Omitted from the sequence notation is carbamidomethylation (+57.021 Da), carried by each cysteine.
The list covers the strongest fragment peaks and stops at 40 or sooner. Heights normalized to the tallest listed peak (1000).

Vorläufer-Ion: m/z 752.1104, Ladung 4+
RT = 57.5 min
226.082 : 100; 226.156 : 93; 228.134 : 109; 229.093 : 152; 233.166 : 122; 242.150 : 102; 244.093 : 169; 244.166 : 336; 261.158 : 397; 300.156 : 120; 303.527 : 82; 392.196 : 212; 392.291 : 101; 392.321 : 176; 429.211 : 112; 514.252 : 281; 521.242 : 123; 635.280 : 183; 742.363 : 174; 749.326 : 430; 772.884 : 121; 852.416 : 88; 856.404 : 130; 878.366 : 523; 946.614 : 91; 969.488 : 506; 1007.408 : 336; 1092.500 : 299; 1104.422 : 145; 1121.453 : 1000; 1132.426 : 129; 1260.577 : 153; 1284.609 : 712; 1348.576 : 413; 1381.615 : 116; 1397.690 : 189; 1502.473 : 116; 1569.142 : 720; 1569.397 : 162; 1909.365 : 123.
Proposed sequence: YRGHLDNISNNLFIGAVNEENNEMNK - very high, 99%
Modified residues: none | Calculated monoisotopic mass: 3004.4097 Da | Error: +0.9 ppm | Bonds covered: 16 of 25 | Protein: Aconitate hydratase, mitochondrial (A0A3Q0KGR3) | Protein positions: 600-625 | Residues the ladder does not order: Y1-H4, L5-D6, S9-N11, G15-V17, N25-K26
Explained peaks:
| m/z | ion |
|---|---|
| 261.158 | y2 |
| 392.196 | y3 |
| 521.242 | y4 |
| 635.280 | y5 |
| 749.326 | y6 |
| 878.366 | y7 |
| 1007.408 | y8 |
| 1121.453 | y9 |
| 1348.576 | y12 |
| 514.252 | b4 |
| 742.363 | b6 |
| 856.404 | b7 |
| 969.488 | b8 |
| 1284.609 | b11 |
| 1397.690 | b12 |
| 772.884 | b13++ |
| 1104.422 | y9-NH3 |
| 226.082 | internal-NE-H2O |
| 228.134 | internal-NI |
| 229.093 | internal-NN |
| 242.150 | internal-IGA |
| 244.093 | internal-NE |
| 429.211 | internal-NISN |

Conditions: The sample under study is from Schistosoma mansoni. Conditions of this sample: material: esophageal fragment; time: adult, 45 days after mouse infection. The protease here was trypsin.